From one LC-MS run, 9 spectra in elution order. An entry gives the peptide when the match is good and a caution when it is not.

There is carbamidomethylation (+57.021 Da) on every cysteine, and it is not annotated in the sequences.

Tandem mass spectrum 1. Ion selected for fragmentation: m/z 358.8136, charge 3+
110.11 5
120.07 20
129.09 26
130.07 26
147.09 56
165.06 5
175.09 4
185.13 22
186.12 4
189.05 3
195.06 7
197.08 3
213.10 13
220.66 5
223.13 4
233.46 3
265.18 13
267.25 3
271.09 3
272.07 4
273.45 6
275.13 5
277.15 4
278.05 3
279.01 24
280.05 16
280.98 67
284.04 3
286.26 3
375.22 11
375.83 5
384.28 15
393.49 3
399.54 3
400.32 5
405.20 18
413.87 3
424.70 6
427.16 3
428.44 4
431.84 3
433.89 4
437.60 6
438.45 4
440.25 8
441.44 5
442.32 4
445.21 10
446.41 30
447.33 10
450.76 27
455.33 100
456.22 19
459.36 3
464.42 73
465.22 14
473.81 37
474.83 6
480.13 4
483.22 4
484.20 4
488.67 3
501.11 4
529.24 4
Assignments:
- y1, 147.09
- y6++, 384.28
- y7++, 464.42
- b3, 445.21
- y1-H2O, 129.09
- y1-NH3, 130.07
- immonium H, 110.11
- immonium F, 120.07
Top hit: FCHECGHK - 30%

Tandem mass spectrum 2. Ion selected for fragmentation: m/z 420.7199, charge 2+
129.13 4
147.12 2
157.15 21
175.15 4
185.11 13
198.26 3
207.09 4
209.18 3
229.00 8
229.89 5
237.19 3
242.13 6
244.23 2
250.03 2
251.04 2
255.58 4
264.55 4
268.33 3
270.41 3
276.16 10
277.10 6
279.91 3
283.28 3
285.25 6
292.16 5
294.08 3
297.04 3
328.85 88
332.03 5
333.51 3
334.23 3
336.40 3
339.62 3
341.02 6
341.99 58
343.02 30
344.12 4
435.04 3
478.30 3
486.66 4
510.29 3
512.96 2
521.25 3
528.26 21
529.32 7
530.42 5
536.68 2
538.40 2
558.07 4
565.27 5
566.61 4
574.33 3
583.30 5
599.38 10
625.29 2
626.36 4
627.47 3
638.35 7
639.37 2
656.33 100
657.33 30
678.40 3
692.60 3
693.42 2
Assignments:
- y1, 175.15
- y2, 276.16
- y4, 528.26
- y5, 599.38
- y6, 656.33
- y6++, 328.85
- b2, 185.11
- b3, 242.13
- b6, 565.27
- y4-H2O, 510.29
- a2 or y1-H2O, 157.15
- y4 iso1, 529.32
- y6 iso1, 657.33
Top hit: AIGADHTR - 70%

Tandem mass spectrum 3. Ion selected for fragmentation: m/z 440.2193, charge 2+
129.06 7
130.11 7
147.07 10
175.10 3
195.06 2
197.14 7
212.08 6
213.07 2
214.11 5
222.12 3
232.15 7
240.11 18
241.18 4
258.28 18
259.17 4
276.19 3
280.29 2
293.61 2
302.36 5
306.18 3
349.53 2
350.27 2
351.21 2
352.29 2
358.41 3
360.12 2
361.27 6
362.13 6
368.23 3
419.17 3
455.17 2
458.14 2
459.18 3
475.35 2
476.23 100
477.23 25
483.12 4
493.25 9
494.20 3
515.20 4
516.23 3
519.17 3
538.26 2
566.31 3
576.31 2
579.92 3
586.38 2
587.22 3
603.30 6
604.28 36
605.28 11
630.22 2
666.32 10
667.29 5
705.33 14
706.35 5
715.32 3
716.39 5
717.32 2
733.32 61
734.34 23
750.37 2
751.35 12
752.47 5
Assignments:
- y1, 147.07
- y2, 276.19
- y4, 519.17
- y5, 666.32
- b2, 214.11
- b3, 361.27
- b4, 476.23
- b5, 604.28
- b6, 733.32
- y1-H2O, 129.06
- y1-NH3, 130.11
- b2-NH3, 197.14
- b4-H2O, 458.14
- b4-NH3, 459.18
- b5-NH3, 587.22
- b6-H2O, 715.32
- b6-NH3, 716.39
- a5, 576.31
- a6, 705.33
- b4 iso1, 477.23
- b5 iso1, 605.28
- y5 iso1, 667.29
- b6-NH3 iso1, 717.32
- b6 iso1, 734.34
Top hit: GRFDQEK - 70%

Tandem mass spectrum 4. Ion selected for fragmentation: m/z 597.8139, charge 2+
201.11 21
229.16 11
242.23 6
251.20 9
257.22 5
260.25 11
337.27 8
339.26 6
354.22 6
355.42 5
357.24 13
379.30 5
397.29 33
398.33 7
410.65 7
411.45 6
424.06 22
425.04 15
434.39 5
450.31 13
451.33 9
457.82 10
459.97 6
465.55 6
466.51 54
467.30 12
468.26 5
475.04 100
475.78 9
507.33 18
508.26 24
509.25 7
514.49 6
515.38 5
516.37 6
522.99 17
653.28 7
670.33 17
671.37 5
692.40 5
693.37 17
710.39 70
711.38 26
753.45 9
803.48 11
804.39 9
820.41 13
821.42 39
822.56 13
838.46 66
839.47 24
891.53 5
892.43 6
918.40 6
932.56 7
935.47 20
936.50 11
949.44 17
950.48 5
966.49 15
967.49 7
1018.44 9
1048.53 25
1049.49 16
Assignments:
- y2, 260.25
- y3, 397.29
- y6, 710.39
- y7, 838.46
- y8, 966.49
- b2, 229.16
- b3, 357.24
- b6, 670.33
- b8, 935.47
- b9, 1048.53
- y2-H2O, 242.23
- y3-H2O, 379.30
- y4-H2O, 507.33
- y4-NH3, 508.26
- y6-H2O, 692.40
- y6-NH3, 693.37
- y7-H2O, 820.41
- y7-NH3, 821.42
- b3-H2O, 339.26
- b6-NH3, 653.28
- b8-NH3, 918.40
- a2, 201.11
- y3 iso1, 398.33
- y4-NH3 iso1, 509.25
- b6 iso1, 671.37
- y6 iso1, 711.38
- y7-NH3 iso1, 822.56
- y7 iso1, 839.47
- b8 iso1, 936.50
- y8 iso1, 967.49
- b9 iso1, 1049.49
Top hit: DLQQNAQHLK - 95%

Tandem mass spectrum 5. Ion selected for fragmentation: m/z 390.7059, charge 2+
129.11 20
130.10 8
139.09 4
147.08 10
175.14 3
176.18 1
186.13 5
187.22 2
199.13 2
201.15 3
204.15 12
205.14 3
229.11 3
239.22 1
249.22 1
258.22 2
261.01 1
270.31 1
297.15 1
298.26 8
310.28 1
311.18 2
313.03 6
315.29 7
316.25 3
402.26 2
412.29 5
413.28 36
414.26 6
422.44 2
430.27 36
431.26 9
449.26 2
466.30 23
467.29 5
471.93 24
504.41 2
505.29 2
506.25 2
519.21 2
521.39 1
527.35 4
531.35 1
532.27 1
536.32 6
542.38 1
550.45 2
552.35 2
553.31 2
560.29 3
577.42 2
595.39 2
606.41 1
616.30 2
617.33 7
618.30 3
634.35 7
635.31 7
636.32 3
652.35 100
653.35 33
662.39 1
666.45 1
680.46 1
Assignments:
- y1, 147.08
- y2, 204.15
- y5++, 298.26
- y6, 652.35
- b6, 634.35
- y1-H2O, 129.11
- b5-NH3, 560.29
- b6-H2O, 616.30
- b6-NH3, 617.33
- b6-NH3 iso1, 618.30
- y6 iso1, 653.35
Top hit: KGYMPGK - 50%

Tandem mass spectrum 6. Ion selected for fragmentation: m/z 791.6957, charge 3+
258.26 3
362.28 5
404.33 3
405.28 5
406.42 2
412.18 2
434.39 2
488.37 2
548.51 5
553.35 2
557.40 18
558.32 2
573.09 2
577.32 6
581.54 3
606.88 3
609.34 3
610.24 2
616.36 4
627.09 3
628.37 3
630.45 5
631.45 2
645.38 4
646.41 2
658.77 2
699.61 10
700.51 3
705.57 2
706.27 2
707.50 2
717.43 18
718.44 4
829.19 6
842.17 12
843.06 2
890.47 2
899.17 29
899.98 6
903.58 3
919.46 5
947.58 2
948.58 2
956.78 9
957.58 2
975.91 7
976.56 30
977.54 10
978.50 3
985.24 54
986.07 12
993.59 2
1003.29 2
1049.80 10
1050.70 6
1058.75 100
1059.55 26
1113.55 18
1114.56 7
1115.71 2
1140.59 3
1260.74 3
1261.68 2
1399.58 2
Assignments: none
Top hit: unassigned

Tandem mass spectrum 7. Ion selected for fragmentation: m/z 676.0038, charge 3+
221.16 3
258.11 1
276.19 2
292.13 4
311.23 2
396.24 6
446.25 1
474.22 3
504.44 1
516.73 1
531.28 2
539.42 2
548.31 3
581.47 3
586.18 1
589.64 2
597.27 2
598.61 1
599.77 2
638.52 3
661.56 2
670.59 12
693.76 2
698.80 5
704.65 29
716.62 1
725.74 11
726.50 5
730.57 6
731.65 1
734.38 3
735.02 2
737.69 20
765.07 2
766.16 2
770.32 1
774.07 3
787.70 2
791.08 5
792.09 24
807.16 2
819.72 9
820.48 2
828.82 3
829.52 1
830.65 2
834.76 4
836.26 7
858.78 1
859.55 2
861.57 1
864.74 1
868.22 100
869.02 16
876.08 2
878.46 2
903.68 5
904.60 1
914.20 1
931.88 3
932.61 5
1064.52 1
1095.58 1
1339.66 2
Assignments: none
Top hit: not identified

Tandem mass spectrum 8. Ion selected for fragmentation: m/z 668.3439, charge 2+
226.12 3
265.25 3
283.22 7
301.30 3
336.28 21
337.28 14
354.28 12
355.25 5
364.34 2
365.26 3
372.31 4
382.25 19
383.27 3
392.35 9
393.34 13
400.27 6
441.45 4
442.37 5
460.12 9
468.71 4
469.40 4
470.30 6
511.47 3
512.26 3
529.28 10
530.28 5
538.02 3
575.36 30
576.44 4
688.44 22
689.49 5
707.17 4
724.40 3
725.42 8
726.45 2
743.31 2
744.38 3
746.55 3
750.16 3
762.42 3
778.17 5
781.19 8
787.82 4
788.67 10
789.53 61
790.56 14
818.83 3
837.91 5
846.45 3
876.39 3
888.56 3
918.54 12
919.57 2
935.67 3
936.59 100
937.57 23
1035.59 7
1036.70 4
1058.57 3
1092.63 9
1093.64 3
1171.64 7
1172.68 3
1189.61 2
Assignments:
- y5, 575.36
- y6, 688.44
- y7, 789.53
- y8, 936.59
- y9, 1035.59
- y10, 1092.63
- b3, 301.30
- b4, 400.27
- b8, 876.39
- y4-H2O, 442.37
- y8-H2O, 918.54
- b2-H2O, 226.12
- b3-H2O, 283.22
- b4-H2O, 382.25
- b5-H2O, 529.28
- b7-NH3, 744.38
- b10-H2O, 1058.57
- b11-H2O, 1171.64
- a4, 372.31
- y5 iso1, 576.44
- y6 iso1, 689.49
- y7 iso1, 790.56
- y8 iso1, 937.57
- y9 iso1, 1036.70
- y10 iso1, 1093.64
Top hit: ENGVFTIDEAIK - 99%

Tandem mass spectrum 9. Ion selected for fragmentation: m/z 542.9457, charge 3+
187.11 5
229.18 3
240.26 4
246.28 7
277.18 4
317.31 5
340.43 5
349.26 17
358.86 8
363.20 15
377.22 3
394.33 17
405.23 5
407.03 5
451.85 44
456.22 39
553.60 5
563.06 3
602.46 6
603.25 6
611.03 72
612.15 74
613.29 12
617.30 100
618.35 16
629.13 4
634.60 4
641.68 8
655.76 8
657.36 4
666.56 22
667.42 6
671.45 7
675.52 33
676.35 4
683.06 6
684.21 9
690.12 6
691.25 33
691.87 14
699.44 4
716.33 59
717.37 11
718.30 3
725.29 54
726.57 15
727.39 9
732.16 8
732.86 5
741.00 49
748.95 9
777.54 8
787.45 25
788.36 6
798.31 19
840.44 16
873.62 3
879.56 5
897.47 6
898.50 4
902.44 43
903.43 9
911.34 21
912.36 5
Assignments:
- y5, 716.33
- y6, 787.45
- y7, 902.44
- y7++, 451.85
- y11++, 657.36
- b7, 725.29
- b7++, 363.20
- b8, 840.44
- b9, 911.34
- b9++, 456.22
- b13++, 741.00
- y6++ or y10-H2O+++, 394.33
- y5 iso1, 717.37
- y6 iso1, 788.36
- y7 iso1, 903.43
- b9 iso1, 912.36
Top hit: ISIDQAPDAYKMFK - 45%

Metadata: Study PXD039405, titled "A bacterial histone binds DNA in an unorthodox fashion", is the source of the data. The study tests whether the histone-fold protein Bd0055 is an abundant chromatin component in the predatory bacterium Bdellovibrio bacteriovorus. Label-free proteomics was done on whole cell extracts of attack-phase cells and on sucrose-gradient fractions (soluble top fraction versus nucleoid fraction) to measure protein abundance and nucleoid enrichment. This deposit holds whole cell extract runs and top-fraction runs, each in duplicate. Conditions of this sample: organism: Bdellovibrio bacteriovorus; material: cells; extract: sucrose gradient top fraction (soluble cytosolic proteins); method: LTQ Orbitrap Velos, CID, 120 min stepped gradient. The protease used was trypsin. Fragmentation technique: CID. Fragment m/z values are accurate only to about 0.5.